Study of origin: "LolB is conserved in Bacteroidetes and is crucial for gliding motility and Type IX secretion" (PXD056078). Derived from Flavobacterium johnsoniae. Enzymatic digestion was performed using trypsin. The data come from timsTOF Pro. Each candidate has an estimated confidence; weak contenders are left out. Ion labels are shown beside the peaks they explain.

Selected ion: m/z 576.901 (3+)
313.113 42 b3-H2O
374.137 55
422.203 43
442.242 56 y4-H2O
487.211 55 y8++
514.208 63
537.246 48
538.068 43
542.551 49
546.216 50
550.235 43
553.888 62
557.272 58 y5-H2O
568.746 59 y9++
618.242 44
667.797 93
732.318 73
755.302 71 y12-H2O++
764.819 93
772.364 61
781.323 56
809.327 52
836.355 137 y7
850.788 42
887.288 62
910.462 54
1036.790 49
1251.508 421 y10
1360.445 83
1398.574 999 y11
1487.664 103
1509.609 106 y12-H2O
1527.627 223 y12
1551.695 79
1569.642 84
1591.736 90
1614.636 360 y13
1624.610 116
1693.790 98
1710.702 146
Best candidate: NSEFDYHM[+15.9949]NDDLGR
How sure: very strong
PTMs: oxidation on M8
Molecular formula: C71H101N21O28S
Theoretical neutral mass: 1727.6846 Da
Matched intensity: 57%
Order not shown by the fragments: M8-R14